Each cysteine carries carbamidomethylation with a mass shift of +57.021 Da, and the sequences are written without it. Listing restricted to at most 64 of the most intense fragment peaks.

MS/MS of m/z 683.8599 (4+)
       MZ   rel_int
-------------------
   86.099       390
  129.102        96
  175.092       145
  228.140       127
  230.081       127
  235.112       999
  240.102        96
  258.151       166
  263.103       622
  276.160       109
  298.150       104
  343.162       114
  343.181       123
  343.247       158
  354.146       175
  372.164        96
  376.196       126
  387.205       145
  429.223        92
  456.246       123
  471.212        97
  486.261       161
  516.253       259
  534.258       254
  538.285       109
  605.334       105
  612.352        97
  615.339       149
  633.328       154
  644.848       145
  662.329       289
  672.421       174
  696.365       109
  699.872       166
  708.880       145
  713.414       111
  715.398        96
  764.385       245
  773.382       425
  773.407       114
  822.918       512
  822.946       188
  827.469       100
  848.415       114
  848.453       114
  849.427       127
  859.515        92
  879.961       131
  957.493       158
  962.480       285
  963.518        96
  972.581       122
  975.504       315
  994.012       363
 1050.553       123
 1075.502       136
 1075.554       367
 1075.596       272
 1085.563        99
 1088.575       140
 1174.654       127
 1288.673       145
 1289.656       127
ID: DFLTGVLDNLVEQNVLNWKEEEK
Reliability: strong, 90%
Lower-ranked matches: none
PTMs: none; Intensity explained: 56%; Protein match: Caspase-4 (CASP4, P49662); Residues: 20-42; Organism: Homo sapiens; Measured neutral mass: 2731.410 Da
Fragment annotation:
| m/z | ion |
|---|---|
| 86.099 | imm(L/I) |
| 129.102 | y1-18 |
| 235.112 | a2 |
| 258.151 | y2-18 |
| 263.103 | b2 |
| 276.160 | y2 |
| 343.162 | internal LDN |
| 376.196 | b3 |
| 456.246 | internal LDNL |
| 516.253 | b5-18 |
| 534.258 | b5 |
| 538.285 | y8^2+ |
| 605.334 | a6 |
| 633.328 | b6 |
| 662.329 | y5 |
| 764.385 | y12-18^2+ |
| 773.382 | y12^2+ |
| 822.918 | y13^2+ |
| 848.415 | y6 |
| 962.480 | y7 |
| 994.012 | y16^2+ |
| 1050.553 | y17^2+ |
| 1075.554 | y8 |
| 1088.575 | b10 |
| 1288.673 | y10 |

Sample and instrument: The sample originates from Homo sapiens. Raw data were re-searched with three search engines and a combined score under target-decoy FDR control. Runs are repeated analyses of the same fibroblast line, with no experimental groups. Human dermal fibroblast proteome digested, analysed without prefractionation on a two-meter-long monolithic silica C18 capillary column coupled to a TripleTOF 5600; searched with ProteinPilot, X!Tandem and Comet at 1% FDR. The peptides come from proteins digested with trypsin. Run on TripleTOF 5600.